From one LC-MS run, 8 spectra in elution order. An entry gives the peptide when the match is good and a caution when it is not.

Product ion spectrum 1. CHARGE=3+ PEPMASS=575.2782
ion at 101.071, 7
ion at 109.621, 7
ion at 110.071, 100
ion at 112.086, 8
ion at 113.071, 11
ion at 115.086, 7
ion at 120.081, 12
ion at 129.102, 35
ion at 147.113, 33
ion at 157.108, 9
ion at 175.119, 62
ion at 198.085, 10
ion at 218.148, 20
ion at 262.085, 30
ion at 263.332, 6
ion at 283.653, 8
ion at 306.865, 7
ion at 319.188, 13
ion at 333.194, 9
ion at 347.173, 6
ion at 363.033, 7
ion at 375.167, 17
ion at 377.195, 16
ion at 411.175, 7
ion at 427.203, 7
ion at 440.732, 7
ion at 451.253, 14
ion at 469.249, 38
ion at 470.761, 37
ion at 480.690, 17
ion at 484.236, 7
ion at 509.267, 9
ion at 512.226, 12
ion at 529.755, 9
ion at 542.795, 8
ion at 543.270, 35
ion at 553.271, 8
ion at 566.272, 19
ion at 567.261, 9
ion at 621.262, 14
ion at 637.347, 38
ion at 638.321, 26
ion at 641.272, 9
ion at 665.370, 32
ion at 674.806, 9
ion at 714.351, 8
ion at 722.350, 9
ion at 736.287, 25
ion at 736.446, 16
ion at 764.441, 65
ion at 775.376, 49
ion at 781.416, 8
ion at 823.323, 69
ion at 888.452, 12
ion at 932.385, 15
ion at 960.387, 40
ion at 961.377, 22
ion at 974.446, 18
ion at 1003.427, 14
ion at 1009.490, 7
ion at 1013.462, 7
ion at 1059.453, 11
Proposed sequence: RPSQPVVHSDEDMAR [firm]
Formula: C70H114N24O25S | Measured neutral mass: 1722.813 Da
Fragment matches:
175.119 → y_1
377.195 → y_3
621.262 → y_5
736.287 → y_6
823.323 → y_7
960.387 → y_8
480.690 → y_8²⁺
1059.453 → y_9
469.249 → b_4
283.653 → b_5²⁺
665.370 → b_6
333.194 → b_6²⁺
764.441 → b_7
451.253 → b_8²⁺
157.108 → y_1-H2O
543.270 → b_10-H2O²⁺
736.446 → a_7
101.071 → Q immonium
110.071 → H immonium
112.086 → R-NH3 immonium
Probably mixed in: M[Oxidation]NIHEYQAK, charge 2, m/z 575.27; its peaks: y_1 147.113, y_2 218.148, b_2 262.085, b_3 375.167, y_4 509.267, b_4 512.226, b_5 641.272, y_6 775.376, y_7 888.452, b_7 932.385, b_8 1003.427

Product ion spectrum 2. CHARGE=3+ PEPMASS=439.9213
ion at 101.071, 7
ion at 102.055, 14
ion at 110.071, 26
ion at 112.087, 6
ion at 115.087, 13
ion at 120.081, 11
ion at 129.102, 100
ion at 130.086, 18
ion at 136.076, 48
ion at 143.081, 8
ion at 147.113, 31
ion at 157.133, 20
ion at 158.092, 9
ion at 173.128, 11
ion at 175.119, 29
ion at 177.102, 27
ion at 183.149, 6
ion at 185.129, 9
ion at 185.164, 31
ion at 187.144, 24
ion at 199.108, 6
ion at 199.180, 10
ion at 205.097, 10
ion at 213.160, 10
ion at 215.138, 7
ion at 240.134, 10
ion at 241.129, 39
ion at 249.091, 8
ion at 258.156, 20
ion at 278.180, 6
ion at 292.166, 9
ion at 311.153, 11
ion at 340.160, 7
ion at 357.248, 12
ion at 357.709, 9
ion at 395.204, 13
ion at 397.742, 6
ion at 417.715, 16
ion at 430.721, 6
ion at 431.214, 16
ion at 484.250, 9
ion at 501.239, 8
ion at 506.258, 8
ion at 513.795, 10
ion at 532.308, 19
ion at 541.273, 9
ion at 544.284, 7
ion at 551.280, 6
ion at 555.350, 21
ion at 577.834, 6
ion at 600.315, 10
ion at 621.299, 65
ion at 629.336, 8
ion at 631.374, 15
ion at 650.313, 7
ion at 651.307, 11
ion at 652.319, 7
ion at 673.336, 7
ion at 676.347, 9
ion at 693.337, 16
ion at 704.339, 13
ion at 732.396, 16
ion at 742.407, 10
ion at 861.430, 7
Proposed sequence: YKVDEKPTPIK [good]
Formula: C61H100N14O18 | Measured neutral mass: 1316.742 Da
Fragment matches:
147.113 → y_1
357.248 → y_3
555.350 → y_5
278.180 → y_5²⁺
513.795 → y_9²⁺
577.834 → y_10²⁺
292.166 → b_2
506.258 → b_4
430.721 → b_7²⁺
129.102 → y_1-H2O
130.086 → y_1-NH3
397.742 → y_7-H2O²⁺
102.055 → E immonium
136.076 → Y immonium

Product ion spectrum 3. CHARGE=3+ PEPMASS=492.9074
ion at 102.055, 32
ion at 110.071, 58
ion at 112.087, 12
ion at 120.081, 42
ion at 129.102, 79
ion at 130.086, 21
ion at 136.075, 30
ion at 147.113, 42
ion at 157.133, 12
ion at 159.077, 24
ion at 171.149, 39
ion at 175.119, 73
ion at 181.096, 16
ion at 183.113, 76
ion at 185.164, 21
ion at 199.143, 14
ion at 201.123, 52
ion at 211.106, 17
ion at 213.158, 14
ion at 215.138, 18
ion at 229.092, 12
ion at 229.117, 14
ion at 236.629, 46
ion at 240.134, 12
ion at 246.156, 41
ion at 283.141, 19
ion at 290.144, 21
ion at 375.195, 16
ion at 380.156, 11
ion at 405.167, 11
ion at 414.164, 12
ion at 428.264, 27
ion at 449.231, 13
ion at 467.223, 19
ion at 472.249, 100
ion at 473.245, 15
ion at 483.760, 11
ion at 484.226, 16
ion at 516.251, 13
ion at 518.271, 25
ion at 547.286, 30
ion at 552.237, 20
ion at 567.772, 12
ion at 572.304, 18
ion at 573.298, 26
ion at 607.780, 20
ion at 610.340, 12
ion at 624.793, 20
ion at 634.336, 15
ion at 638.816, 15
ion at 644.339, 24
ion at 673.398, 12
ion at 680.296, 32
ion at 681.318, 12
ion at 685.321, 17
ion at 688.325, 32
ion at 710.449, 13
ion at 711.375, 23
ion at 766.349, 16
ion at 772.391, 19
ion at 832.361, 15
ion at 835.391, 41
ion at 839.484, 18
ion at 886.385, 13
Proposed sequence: EVNNGKFDTPEAR [firm]
Formula: C62H97N19O23 | Measured neutral mass: 1475.700 Da
Fragment matches:
175.119 → y_1
246.156 → y_2
375.195 → y_3
472.249 → y_4
236.629 → y_4²⁺
573.298 → y_5
688.325 → y_6
835.391 → y_7
567.772 → y_10²⁺
624.793 → y_11²⁺
229.117 → b_2
473.245 → y_8-H2O²⁺
211.106 → b_2-H2O
102.055 → a_1
201.123 → a_2
112.087 → R-NH3 immonium
120.081 → F immonium

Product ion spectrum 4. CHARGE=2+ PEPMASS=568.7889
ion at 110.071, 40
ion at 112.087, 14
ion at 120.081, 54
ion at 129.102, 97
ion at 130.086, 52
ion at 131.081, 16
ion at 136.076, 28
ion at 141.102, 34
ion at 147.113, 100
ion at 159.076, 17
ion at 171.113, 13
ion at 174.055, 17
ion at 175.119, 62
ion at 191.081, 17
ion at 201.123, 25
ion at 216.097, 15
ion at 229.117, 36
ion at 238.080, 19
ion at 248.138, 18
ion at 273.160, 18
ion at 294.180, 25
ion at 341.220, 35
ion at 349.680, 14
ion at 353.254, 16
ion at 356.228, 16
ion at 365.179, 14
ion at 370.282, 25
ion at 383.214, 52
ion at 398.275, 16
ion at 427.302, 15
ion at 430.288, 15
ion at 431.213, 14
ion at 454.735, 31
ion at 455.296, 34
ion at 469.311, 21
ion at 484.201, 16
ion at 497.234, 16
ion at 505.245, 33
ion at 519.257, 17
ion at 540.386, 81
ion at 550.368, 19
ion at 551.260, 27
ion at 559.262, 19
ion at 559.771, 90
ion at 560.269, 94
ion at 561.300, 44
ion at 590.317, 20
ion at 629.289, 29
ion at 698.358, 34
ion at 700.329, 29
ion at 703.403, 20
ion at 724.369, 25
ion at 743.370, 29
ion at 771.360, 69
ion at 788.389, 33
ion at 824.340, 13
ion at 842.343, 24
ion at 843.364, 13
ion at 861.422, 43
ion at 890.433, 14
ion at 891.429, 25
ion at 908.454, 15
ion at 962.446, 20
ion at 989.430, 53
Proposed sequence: SAGAM[Oxidation]LSGEVAK [fair]; or VETFDDVRR [speculative]
Measured neutral mass: 1135.563 Da
Fragment matches, taking the likeliest candidate:
147.113 → y_1
590.317 → y_6
703.403 → y_7
159.076 → b_2
216.097 → b_3
129.102 → y_1-H2O
130.086 → y_1-NH3
201.123 → y_2-NH3
131.081 → a_2
559.771 → p-H2O²⁺
560.269 → p-NH3²⁺

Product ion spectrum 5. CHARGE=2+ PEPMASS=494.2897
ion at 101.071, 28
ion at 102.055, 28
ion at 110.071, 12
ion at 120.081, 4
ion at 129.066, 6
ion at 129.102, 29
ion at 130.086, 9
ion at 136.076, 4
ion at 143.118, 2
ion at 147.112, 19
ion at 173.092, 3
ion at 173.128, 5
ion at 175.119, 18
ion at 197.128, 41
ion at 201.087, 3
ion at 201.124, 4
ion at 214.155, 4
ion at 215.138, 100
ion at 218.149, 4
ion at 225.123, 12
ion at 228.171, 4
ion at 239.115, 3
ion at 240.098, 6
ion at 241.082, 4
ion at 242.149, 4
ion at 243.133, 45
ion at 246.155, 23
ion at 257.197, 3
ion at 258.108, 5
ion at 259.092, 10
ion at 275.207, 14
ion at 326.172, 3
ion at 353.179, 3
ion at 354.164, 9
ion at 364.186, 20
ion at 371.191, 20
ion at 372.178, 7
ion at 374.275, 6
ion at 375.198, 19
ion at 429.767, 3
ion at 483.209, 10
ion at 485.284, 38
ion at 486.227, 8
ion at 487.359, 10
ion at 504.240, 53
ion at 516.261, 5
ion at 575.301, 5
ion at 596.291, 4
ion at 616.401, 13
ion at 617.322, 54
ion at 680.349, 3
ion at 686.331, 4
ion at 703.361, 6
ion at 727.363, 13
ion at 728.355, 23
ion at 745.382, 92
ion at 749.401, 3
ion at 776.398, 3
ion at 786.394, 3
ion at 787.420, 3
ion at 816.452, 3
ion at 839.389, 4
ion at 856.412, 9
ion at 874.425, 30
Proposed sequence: EIEELVKK [firm]
Formula: C44H78N10O15 | Measured neutral mass: 986.565 Da
Fragment matches:
147.112 → y_1
275.207 → y_2
374.275 → y_3
487.359 → y_4
616.401 → y_5
429.767 → y_7²⁺
243.133 → b_2
372.178 → b_3
129.102 → y_1-H2O
130.086 → y_1-NH3
257.197 → y_2-H2O
225.123 → b_2-H2O
354.164 → b_3-H2O
483.209 → b_4-H2O
596.291 → b_5-H2O
102.055 → a_1
215.138 → a_2
485.284 → p-H2O²⁺

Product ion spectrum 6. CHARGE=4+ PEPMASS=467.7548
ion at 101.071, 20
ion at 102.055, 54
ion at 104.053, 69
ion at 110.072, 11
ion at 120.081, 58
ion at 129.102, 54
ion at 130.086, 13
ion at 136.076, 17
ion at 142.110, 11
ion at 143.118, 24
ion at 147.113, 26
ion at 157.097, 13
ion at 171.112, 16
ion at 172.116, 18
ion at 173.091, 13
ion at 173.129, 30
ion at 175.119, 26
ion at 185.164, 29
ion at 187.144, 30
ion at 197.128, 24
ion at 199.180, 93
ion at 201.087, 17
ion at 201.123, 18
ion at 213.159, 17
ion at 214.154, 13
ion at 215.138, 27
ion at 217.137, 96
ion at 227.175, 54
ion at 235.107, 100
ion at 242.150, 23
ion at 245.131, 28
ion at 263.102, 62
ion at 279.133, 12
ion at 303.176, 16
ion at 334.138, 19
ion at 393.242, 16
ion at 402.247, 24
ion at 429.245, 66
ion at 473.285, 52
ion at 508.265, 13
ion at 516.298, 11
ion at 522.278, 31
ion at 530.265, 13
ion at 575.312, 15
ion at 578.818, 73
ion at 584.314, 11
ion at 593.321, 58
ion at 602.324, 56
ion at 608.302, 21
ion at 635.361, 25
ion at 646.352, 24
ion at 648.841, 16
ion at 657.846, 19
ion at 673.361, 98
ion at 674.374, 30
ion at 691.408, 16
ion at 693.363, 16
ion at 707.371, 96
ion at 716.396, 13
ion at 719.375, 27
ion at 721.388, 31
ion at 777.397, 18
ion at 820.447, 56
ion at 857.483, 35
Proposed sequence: QIIQAEGLDDKRWPAK [tentative]; or QLIQAEGLDDKRWPAK [tentative]
Measured neutral mass: 1866.990 Da
Fragment matches, taking the likeliest candidate:
147.113 → y_1
393.242 → y_6²⁺
508.265 → y_8²⁺
593.321 → y_10²⁺
657.846 → y_11²⁺
693.363 → y_12²⁺
242.150 → b_2
777.397 → b_13²⁺
129.102 → y_1-H2O
130.086 → y_1-NH3
201.123 → y_2-NH3
584.314 → y_10-H2O²⁺
648.841 → y_11-H2O²⁺
101.071 → a_1
214.154 → a_2
102.055 → E immonium
Probably mixed in: DFAEAVAGR, charge 2, m/z 468.23; its peaks: y_1 175.119, b_2 263.102, y_3 303.176, b_3 334.138, y_4 402.247, y_5 473.285, y_6 602.324, y_7 673.361

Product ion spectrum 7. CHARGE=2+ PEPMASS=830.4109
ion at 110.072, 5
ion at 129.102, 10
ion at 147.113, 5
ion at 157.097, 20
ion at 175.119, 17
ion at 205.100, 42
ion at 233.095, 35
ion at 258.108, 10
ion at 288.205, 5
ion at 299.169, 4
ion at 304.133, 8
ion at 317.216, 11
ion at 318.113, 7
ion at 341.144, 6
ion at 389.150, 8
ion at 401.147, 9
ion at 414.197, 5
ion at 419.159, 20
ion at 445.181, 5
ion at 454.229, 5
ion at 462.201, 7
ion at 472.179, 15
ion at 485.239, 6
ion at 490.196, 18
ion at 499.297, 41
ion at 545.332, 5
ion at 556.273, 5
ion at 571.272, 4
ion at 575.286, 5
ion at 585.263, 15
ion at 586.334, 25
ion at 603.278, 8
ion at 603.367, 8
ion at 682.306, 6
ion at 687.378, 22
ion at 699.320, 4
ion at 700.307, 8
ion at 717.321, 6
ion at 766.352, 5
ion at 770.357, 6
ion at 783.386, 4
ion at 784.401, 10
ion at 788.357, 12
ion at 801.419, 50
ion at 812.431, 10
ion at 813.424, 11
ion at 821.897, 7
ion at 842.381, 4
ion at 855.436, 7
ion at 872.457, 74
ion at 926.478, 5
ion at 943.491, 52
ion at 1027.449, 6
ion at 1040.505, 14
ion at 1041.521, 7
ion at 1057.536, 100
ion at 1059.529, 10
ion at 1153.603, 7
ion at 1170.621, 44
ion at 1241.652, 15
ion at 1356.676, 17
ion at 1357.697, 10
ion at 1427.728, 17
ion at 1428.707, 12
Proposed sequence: TMADALNAANTSPNIR [firm]
Formula: C67H114N22O25S | Measured neutral mass: 1658.807 Da
Fragment matches:
175.119 → y_1
288.205 → y_2
499.297 → y_4
586.334 → y_5
687.378 → y_6
801.419 → y_7
872.457 → y_8
943.491 → y_9
1057.536 → y_10
1170.621 → y_11
1241.652 → y_12
1356.676 → y_13
1427.728 → y_14
233.095 → b_2
304.133 → b_3
419.159 → b_4
490.196 → b_5
603.278 → b_6
717.321 → b_7
788.357 → b_8
784.401 → y_7-NH3
855.436 → y_8-NH3
926.478 → y_9-NH3
1040.505 → y_10-NH3
1153.603 → y_11-NH3
401.147 → b_4-H2O
472.179 → b_5-H2O
585.263 → b_6-H2O
699.320 → b_7-H2O
770.357 → b_8-H2O
842.381 → b_9-NH3
205.100 → a_2
462.201 → a_5
575.286 → a_6
821.897 → p-NH3²⁺
258.108 → int. ADA
299.169 → int. ALN
318.113 → int. MAD
389.150 → int. MADA
414.197 → int. DALN

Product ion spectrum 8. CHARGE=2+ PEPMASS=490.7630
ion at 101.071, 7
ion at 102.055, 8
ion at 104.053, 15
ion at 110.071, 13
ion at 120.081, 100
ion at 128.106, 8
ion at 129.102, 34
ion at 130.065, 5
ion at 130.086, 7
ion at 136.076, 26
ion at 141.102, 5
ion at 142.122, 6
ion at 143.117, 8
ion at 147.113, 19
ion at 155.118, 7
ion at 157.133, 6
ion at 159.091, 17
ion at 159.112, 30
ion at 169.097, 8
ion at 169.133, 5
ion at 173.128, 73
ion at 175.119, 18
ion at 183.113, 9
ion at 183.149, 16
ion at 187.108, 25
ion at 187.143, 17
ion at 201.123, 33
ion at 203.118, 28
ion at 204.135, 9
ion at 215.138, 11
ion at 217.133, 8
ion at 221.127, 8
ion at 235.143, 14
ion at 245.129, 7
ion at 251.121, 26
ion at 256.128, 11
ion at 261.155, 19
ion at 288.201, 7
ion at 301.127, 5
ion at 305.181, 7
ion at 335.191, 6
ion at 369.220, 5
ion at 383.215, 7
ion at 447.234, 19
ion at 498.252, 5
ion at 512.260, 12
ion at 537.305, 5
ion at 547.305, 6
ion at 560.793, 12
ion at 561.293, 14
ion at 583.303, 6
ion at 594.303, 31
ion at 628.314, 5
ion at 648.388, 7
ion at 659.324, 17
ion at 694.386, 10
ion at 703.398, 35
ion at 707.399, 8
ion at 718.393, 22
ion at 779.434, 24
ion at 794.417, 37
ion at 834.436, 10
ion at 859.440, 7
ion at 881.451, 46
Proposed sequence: VSSLFWNK [firm]
Formula: C47H69N11O12 | Measured neutral mass: 979.511 Da
Fragment matches:
147.113 → y_1
261.155 → y_2
447.234 → y_3
594.303 → y_4
794.417 → y_6
881.451 → y_7
187.108 → b_2
129.102 → y_1-H2O
130.086 → y_1-NH3
169.097 → b_2-H2O
256.128 → b_3-H2O
159.112 → a_2
120.081 → F immonium
159.091 → W immonium

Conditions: The digesting enzyme was trypsin. Instrument: Orbitrap Exploris 480, HCD.